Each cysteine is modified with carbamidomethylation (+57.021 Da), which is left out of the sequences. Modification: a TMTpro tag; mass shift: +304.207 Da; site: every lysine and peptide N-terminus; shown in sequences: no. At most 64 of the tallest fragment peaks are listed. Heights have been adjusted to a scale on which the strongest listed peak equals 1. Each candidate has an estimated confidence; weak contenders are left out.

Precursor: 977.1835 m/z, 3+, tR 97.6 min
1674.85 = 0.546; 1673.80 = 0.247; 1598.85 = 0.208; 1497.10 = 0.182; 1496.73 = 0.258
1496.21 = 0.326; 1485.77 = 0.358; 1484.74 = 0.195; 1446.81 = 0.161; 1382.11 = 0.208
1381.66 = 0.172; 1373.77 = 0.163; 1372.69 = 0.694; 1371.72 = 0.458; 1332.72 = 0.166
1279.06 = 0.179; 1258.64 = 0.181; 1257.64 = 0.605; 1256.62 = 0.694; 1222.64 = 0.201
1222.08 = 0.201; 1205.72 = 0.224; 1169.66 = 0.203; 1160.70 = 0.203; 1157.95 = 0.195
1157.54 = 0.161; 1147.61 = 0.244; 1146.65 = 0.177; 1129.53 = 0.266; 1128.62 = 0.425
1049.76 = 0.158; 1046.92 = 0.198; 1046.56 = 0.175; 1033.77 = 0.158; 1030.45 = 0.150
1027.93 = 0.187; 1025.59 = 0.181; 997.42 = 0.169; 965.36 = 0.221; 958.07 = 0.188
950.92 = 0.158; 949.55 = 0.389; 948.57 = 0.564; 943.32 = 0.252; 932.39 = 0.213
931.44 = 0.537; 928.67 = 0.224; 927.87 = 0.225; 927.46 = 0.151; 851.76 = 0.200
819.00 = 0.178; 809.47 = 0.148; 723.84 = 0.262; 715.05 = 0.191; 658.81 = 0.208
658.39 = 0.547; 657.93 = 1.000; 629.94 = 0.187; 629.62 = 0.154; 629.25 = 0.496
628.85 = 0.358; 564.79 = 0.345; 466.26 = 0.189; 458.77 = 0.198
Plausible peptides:
1. SILTDNPTWIIDPIDGTTNFVHR [90%]
Molecular formula: C126[13C]7H206N32[15N]2O40 | Mass error: -0.7 ppm | Backbone bonds with an ion: 9 of 22 | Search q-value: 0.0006 | From protein: Inositol monophosphatase 1 (IMPA1, P29218) | Position in protein: 79-101 | Species: Homo sapiens
Peak annotations:
1674.85 = 0.546 <none>; 1673.80 = 0.247 <b12>; 1598.85 = 0.208 <none>; 1497.10 = 0.182 <none>; 1496.73 = 0.258 <none>
1496.21 = 0.326 <none>; 1485.77 = 0.358 <none>; 1484.74 = 0.195 <y13>; 1446.81 = 0.161 <none>; 1382.11 = 0.208 <none>
1381.66 = 0.172 <none>; 1373.77 = 0.163 <none>; 1372.69 = 0.694 <none>; 1371.72 = 0.458 <y12>; 1332.72 = 0.166 <b9>
1279.06 = 0.179 <none>; 1258.64 = 0.181 <none>; 1257.64 = 0.605 <y11 isotope>; 1256.62 = 0.694 <y11>; 1222.64 = 0.201 <none>
1222.08 = 0.201 <none>; 1205.72 = 0.224 <none>; 1169.66 = 0.203 <none>; 1160.70 = 0.203 <none>; 1157.95 = 0.195 <none>
1157.54 = 0.161 <none>; 1147.61 = 0.244 <none>; 1146.65 = 0.177 <b8>; 1129.53 = 0.266 <b8-18 isotope>; 1128.62 = 0.425 <b8-18>
1049.76 = 0.158 <none>; 1046.92 = 0.198 <none>; 1046.56 = 0.175 <y9>; 1033.77 = 0.158 <none>; 1030.45 = 0.150 <none>
1027.93 = 0.187 <none>; 1025.59 = 0.181 <none>; 997.42 = 0.169 <none>; 965.36 = 0.221 <none>; 958.07 = 0.188 <none>
950.92 = 0.158 <none>; 949.55 = 0.389 <b6 isotope>; 948.57 = 0.564 <b6>; 943.32 = 0.252 <y16(2+)>; 932.39 = 0.213 <y8 isotope>
931.44 = 0.537 <y8>; 928.67 = 0.224 <none>; 927.87 = 0.225 <none>; 927.46 = 0.151 <none>; 851.76 = 0.200 <none>
819.00 = 0.178 <none>; 809.47 = 0.148 <none>; 723.84 = 0.262 <none>; 715.05 = 0.191 <none>; 658.81 = 0.208 <none>
658.39 = 0.547 <none>; 657.93 = 1.000 <none>; 629.94 = 0.187 <none>; 629.62 = 0.154 <none>; 629.25 = 0.496 <none>
628.85 = 0.358 <y11(2+)>; 564.79 = 0.345 <none>; 466.26 = 0.189 <y8(2+)>; 458.77 = 0.198 <none>

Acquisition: The sample derives from Homo sapiens. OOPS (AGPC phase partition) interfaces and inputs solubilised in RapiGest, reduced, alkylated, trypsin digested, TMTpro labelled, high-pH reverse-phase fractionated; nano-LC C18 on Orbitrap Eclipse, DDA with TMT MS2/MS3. Sample details: material: cultured cells; mixed conditions: mesothelioma patient-derived cell lines 7T, 8T, 13T and healthy primary control cells. Proteins were proteolysed with trypsin. Fragmentation method: CID. Low-resolution MS/MS; allow 0.5 m/z on fragment masses.